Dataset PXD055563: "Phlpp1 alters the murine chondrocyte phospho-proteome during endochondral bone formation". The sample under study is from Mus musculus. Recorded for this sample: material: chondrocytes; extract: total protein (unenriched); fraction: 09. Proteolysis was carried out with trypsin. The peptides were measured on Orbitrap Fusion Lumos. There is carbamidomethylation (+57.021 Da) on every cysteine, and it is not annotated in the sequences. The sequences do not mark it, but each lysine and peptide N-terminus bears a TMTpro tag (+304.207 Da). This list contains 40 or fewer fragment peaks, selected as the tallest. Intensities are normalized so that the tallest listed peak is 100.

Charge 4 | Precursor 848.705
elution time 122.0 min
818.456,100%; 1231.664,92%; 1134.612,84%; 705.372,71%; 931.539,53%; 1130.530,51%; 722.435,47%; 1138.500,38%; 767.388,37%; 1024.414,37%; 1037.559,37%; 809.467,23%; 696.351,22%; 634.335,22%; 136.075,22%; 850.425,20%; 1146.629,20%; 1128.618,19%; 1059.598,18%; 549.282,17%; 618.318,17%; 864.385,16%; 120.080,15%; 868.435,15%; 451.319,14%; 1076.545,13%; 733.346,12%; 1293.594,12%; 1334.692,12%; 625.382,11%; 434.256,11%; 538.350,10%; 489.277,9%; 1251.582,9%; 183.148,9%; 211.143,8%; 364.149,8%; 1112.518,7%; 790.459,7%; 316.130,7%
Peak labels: y1 +K 451.319 | y2 +S 538.350 | y3 +S 625.382 | y4 +P 722.435 | y5 +S 809.467 | y7 +PM 1037.559 | y8 +P 1134.612 | y9 +P 1231.664 | b1 +E 434.256 | b3 +AE 634.335 | b4 +A 705.372 | b5 +L 818.456 | b6 +L 931.539 | b7 +Q 1059.598 | b8 +S 1146.629 | b10 +MG 1334.692 | b8-18 1128.618 | a5 790.459 | internal-PI-28 183.148 | internal-PI 211.143 | internal-PMS 316.130
Plausible peptides: {"EAEALLQSMGLTTDSPIVPPPMSPSSK": "99%"}
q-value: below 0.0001; Source protein: Cytoplasmic dynein 1 intermediate chain 2 (Dync1i2, O88487); Neutral mass: 3390.791 Da; Order not fixed by the main ion series: A2-E3, M9-G10, L11-V18, P21-M22
Likely co-fragmented peptide: EDFATFDYILCMDESNLR (3+, m/z 848.40): y4 489.277 | b2 549.282 | y5 618.318 | b3 696.351 | y6 733.346 | b4 767.388 | y7 864.385 | b5 868.435 | y8 1024.414 | b7 1130.530 | b8 1293.594